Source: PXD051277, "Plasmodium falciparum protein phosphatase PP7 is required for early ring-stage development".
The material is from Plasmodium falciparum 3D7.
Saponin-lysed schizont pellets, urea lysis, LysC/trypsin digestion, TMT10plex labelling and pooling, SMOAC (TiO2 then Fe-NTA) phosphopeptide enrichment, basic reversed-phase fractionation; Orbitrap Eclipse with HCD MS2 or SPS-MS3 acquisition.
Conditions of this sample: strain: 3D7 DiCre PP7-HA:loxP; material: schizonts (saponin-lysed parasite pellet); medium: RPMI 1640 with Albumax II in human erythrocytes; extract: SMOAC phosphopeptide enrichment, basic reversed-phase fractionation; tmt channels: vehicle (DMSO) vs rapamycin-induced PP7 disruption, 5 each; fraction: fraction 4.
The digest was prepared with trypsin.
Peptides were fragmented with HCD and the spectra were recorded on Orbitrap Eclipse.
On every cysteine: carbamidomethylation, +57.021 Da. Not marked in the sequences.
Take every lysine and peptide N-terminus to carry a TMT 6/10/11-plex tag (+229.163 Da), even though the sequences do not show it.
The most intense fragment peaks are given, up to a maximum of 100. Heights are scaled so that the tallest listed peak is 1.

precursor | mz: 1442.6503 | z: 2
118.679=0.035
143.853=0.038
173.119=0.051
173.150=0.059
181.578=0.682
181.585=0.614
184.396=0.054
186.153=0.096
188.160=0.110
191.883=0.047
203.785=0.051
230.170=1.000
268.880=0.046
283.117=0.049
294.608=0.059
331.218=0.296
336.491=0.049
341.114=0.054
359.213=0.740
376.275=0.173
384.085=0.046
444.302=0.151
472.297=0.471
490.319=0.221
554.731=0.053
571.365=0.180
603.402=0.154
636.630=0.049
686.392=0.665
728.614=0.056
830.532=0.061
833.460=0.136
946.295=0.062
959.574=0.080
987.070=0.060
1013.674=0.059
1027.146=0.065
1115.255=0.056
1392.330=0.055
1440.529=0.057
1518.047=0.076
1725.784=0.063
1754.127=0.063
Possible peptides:
- ELVDFLS(+79.97)EDS(+79.97)DNGDENLLNK (99%)
Precursor error: -0.3 ppm | Explained intensity: 60% | Bond coverage: 10 of 19 | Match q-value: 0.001 | Source protein: Eukaryotic translation initiation factor 3 subunit B (PF3D7_0517700, Q8I3T1) | Taxon: Plasmodium falciparum | Neutral mass: 2883.286 Da
Marked peaks:
* 230.170 = cleaved tag
* 331.218 = a1
* 359.213 = b1
* 376.275 = y1
* 444.302 = a2
* 472.297 = b2
* 490.319 = y2
* 571.365 = b3
* 603.402 = y3
* 686.392 = b4
* 830.532 = y5
* 833.460 = b5
* 959.574 = y6